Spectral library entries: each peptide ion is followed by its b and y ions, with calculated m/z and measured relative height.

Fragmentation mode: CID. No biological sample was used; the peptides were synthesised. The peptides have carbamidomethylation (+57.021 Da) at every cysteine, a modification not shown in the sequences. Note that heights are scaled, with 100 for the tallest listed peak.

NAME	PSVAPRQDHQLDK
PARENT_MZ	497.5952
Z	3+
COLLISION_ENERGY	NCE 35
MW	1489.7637
Product m/z,I,ion
147.113,1,y1
185.092,7,b2
262.140,3,y2
284.160,3,b3
304.679,1,b6++
355.198,3,b4
375.224,2,y3
426.222,10,b8++
503.282,1,y4
558.781,7,b10++
568.794,22,y9++
604.313,20,y10++
615.323,8,b11++
640.341,12,y5
653.847,79,y11++
672.836,30,b12++
697.363,100,y12++
755.368,1,y6
851.437,1,b8
$$$$

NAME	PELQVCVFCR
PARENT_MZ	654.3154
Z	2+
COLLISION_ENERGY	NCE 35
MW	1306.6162
Product m/z,I,ion
227.103,28,b2
335.150,11,y2
340.187,22,b3
371.162,2,y5++
468.245,27,b4
482.218,37,y3
484.726,3,y7++
541.268,17,y8++
567.314,40,b5
581.286,17,y4
605.789,9,y9++
727.344,9,b6
741.317,100,y5
826.413,12,b7
840.385,72,y6
968.444,54,y7
973.481,8,b8
1081.528,63,y8
1133.512,6,b9
1210.571,5,y9
$$$$

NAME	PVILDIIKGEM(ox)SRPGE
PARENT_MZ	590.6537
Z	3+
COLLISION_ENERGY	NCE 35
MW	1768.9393
Product m/z,I,ion
197.128,7,b2
302.135,2,y3
310.213,7,b3
423.297,3,b4
503.735,6,y9++
538.324,4,b5
539.829,3,b10++
545.268,2,y5
560.277,5,y10++
616.819,5,y11++
651.408,2,b6
674.332,29,y12++
692.303,2,y6
730.874,46,y13++
734.913,3,b13++
764.492,4,b7
787.416,100,y14++
811.950,2,b15++
821.346,1,y7
836.951,11,y15++
878.367,8,y8
1006.462,2,y9
$$$$

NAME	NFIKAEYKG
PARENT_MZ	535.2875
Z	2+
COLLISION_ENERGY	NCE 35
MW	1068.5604
Product m/z,I,ion
204.134,12,y2
262.119,44,b2
348.190,3,y6++
367.198,85,y3
375.203,67,b3
404.732,9,y7++
433.724,2,b7++
478.266,30,y8++
496.240,11,y4
497.771,13,b8++
503.298,10,b4
567.277,52,y5
574.335,8,b5
695.372,84,y6
703.377,90,b6
808.456,100,y7
866.441,38,b7
955.525,2,y8
$$$$

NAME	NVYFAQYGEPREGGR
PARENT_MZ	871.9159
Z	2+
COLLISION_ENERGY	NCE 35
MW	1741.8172
Product m/z,I,ion
289.162,12,y3
377.182,19,b3
400.704,5,y7++
418.204,6,y4
510.746,5,y9++
524.250,5,b4
574.306,2,y5
595.287,8,b5
610.294,7,y11++
671.358,100,y6
683.829,12,y12++
723.346,6,b6
756.349,3,b13++
765.360,28,y13++
784.860,2,b14++
800.401,3,y7
814.894,6,y14++
857.422,9,y8
886.409,7,b7
943.431,3,b8
1020.486,8,y9
1072.473,15,b9
1148.544,4,y10
1219.581,6,y11
1325.627,7,b11
1366.650,2,y12
1454.670,17,b12
1529.713,2,y13
1568.713,5,b14
$$$$

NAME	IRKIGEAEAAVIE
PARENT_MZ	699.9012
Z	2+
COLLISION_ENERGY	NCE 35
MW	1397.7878
Product m/z,I,ion
261.145,5,y2
270.192,1,b2
384.740,2,b7++
398.287,3,b3
449.261,3,b8++
484.780,7,b9++
502.287,2,y5
511.371,9,b4
520.298,26,b10++
568.393,5,b5
569.833,100,b11++
626.375,93,b12++
631.330,1,y6
643.359,2,y12++
768.473,5,b7
897.515,9,b8
968.552,7,b9
1039.589,10,b10
1129.610,1,y11
1138.658,14,b11
$$$$

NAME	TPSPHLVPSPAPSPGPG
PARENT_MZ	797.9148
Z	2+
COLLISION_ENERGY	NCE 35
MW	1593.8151
Product m/z,I,ion
230.114,1,y3
327.166,60,y4
414.198,2,y5
511.251,40,y6
520.251,2,b5
582.288,3,y7
633.336,16,b6
634.835,4,b13++
655.349,4,y14++
679.341,22,y8
683.362,2,b14++
698.865,7,y15++
711.872,18,b15++
732.404,87,b7
747.391,3,y16++
760.399,5,b16++
766.373,4,y9
829.457,2,b8
863.426,97,y10
916.489,17,b9
962.494,22,y11
1075.578,3,y12
1084.579,100,b11
1181.631,4,b12
1268.663,69,b13
1309.690,3,y14
1396.722,1,y15
1422.738,6,b15
$$$$

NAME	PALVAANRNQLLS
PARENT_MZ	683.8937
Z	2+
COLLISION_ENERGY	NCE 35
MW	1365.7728
Product m/z,I,ion
282.181,5,b3
332.218,2,y3
381.250,5,b4
452.287,7,b5
454.259,2,b9++
458.254,1,y8++
460.277,2,y4
518.288,43,b10++
523.324,6,b6
543.307,1,y10++
574.320,80,y5
631.372,100,b12++
635.367,3,y12++
637.367,2,b7
730.421,2,y6
793.468,6,b8
844.464,6,y7
907.511,4,b9
915.501,9,y8
986.538,13,y9
1035.569,7,b10
1085.606,3,y10
1148.653,6,b11
1198.690,1,y11
$$$$

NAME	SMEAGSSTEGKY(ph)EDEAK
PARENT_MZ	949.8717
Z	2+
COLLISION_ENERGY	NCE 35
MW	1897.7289
Product m/z,I,ion
347.193,13,y3
348.122,3,b3
419.159,9,b4
462.219,21,y4
476.181,5,b5
510.208,2,y8++
533.229,8,b11++
563.213,6,b6
574.729,1,y9++
591.262,25,y5
625.253,7,y10++
650.245,4,b7
668.769,31,y11++
712.285,2,y12++
719.266,11,b13++
740.796,41,y13++
751.293,7,b8
776.779,100,b14++
834.292,58,y6
840.835,28,y15++
876.819,18,b16++
880.335,23,b9
906.356,20,y16++
937.357,4,b10
962.387,3,y7
1019.408,93,y8
1065.452,9,b11
1148.451,6,y9
1249.498,30,y10
1308.481,7,b12
1336.530,35,y11
1423.562,13,y12
1437.524,16,b13
1480.584,28,y13
1551.621,9,y14
1552.551,33,b14
1681.594,24,b15
1752.631,14,b16
$$$$

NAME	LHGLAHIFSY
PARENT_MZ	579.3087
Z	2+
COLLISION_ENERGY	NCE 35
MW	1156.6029
Product m/z,I,ion
182.081,11,y1
251.150,50,b2
269.113,23,y2
308.172,5,b3
315.180,11,b6++
371.722,27,b7++
416.182,20,y3
421.256,6,b4
425.727,1,y7++
445.256,56,b8++
488.772,100,b9++
492.293,12,b5
522.767,46,y9++
529.266,6,y4
629.352,25,b6
666.325,10,y5
737.362,8,y6
742.436,50,b7
850.446,4,y7
889.504,33,b8
907.467,70,y8
976.536,10,b9
$$$$

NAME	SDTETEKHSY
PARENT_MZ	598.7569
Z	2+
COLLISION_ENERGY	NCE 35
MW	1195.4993
Product m/z,I,ion
182.081,6,y1
203.066,6,b2
269.113,18,y2
304.114,6,b3
406.172,12,y3
433.157,6,b4
447.204,6,y7++
464.704,12,b8++
497.727,100,y8++
508.220,62,b9++
534.204,18,b5
555.241,9,y9++
663.247,9,b6
764.357,21,y6
893.400,6,y7
1015.433,6,b9
$$$$